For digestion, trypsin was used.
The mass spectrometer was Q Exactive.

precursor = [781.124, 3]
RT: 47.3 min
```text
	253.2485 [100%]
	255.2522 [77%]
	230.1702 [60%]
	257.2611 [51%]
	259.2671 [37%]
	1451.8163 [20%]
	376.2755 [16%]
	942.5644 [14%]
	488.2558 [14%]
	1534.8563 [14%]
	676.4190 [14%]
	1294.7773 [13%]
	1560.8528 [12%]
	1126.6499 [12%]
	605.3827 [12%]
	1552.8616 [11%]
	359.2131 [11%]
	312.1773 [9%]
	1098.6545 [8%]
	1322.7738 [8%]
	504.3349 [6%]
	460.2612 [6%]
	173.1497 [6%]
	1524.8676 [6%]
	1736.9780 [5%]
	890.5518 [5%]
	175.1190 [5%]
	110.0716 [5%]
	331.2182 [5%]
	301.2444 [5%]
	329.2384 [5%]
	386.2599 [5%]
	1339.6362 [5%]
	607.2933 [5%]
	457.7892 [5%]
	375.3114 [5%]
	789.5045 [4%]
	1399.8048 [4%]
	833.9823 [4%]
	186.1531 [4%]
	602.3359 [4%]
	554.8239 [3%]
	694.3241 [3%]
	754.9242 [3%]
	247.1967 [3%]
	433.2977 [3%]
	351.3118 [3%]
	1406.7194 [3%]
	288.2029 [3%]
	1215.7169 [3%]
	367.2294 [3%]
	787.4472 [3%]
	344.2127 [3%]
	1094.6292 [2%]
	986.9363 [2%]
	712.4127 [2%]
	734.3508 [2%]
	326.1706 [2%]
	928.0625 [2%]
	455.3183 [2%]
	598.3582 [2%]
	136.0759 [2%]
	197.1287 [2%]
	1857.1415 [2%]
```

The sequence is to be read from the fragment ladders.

The precursor ion at m/z 781.124 carries charge 3+, so its neutral mass is 2340.350 Da.

From a start of water plus a proton (19.018), the y ions read from the C-terminal end:
y1 376.2755: +357.2577 = K(+229.16)
y2 504.3349: +128.0594 = Q
y3 605.3827: +101.0478 = T
y4 676.4190: +71.0363 = A
y5 789.5045: +113.0855 = L/I
y6 890.5518: +101.0473 = T
y ion 1215.7169: +325.1651 = a gap of unknown composition
y ion 1399.8048: +184.0879 = possibly P + S (order not shown)
Subtracting the last y ion from MH+: 941.55 = a gap of unknown composition

b series, reading in from the N-terminus, initial value a proton (1.007):
b1 359.2131: +358.2058 = E with the terminal +229.16
b2 488.2558: +129.0427 = E
b4 942.5644: +454.3086 = possibly K(+229.16) + P (order not shown)
b6 1126.6499: +184.0855 = possibly P + S (order not shown)
b8 1322.7738: +196.1239 = possibly P + V (order not shown)
b9 1451.8163: +129.0425 = E
b10 1552.8616: +101.0453 = T
b12 1736.9780: +184.1164 = possibly A + L/I (order not shown)
MH+ less water exceeds the last b ion by 586.37, corresponding to a gap of unknown composition

Sequence with mass gaps: (+229.16)-EE<gap 454.3086><gap 184.0855><gap 196.1239>ETLATQK(+229.16). Each L may be isoleucine.

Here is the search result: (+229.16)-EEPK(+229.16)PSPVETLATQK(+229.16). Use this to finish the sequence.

454.3086: PK(+229.16), 454.311 by calculation
184.0855: PS, 184.085 by calculation
196.1239: PV, 196.121 by calculation
The peptide's calculated mass is 2340.351 Da.

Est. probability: 99%
Peak identities:
mz,ion
230.1702,whole tag
326.1706,int. PVE
331.2182,a1
359.2131,b1
376.2755,y1
460.2612,a2
488.2558,b2
504.3349,y2
554.8239,b6-H2O++
605.3827,y3
676.4190,y4
789.5045,y5
890.5518,y6
942.5644,b4
1098.6545,a6
1126.6499,b6
1215.7169,y9
1294.7773,a8
1322.7738,b8
1399.8048,y11
1451.8163,b9
1524.8676,a10
1534.8563,b10-H2O
1552.8616,b10
1736.9780,b12